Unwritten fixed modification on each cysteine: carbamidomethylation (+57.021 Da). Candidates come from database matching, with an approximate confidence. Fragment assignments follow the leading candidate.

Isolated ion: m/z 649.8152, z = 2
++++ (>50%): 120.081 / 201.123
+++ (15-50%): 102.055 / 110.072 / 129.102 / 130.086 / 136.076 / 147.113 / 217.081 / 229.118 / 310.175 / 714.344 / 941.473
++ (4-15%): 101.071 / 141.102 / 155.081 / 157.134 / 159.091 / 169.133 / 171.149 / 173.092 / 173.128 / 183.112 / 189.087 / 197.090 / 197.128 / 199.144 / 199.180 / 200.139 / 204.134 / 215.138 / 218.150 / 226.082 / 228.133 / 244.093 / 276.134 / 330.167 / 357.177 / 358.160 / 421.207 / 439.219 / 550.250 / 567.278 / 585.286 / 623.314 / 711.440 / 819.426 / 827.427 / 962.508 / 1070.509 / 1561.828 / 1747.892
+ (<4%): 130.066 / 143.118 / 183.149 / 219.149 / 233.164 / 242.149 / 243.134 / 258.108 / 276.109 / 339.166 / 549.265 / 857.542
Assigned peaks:
- y1 +K, 147.113
- y2 +Y, 310.175
- y3 +E, 439.219
- y4 +Q, 567.278
- y5 +F, 714.344
- y6 +L, 827.427
- y7 +N, 941.473
- y8 +E, 1070.509
- b2 +DL, 229.118
- b3 +E, 358.160
- b5 +NL, 585.286
- y1-H2O, 129.102
- y1-NH3, 130.086
- y3-H2O, 421.207
- y4-H2O, 549.265
- y4-NH3, 550.250
- a2, 201.123
- a3, 330.167
- internal-NL-CO, 200.139
- internal-LE-CO, 215.138
- internal-EN-H2O, 226.082
- internal-NL, 228.133
- internal-LE, 243.134
- internal-EN, 244.093
- internal-QE, 258.108
- internal-FQ, 276.134
- internal-LEN-H2O, 339.166
- internal-LEN, 357.177
- imm. Q, 101.071
- imm. E, 102.055
- imm. F, 120.081
- imm. Y, 136.076
Peptide: DLENLFQEYK
Certainty: almost certain
Elemental formula: C59H87N13O20
Monoisotopic mass: 1297.6190 Da
Explained intensity: 72%
Bond coverage: 8 of 9
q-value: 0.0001
Source protein: Large ribosomal subunit protein uL10m (mrpl10, Q5BJB7)
Location: 81-90
Neutral mass: 1297.616 Da
Order taken from the database: D1-L2

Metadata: The sample was prepared from Danio rerio. 25 larval heads lysed in LYSE buffer with beads and sonication; iST kit (PreOmics) digestion; C18 nano-LC (Ultimate 3000 RSLCnano) on Q Exactive, HCD; MaxQuant label-free quantification. Experimental condition: material: larval heads. Peptides were generated by digestion with trypsin. MS used: Q Exactive. Peaks come from MaxQuant's processed lists, in which most multiply charged fragments are given as 1+.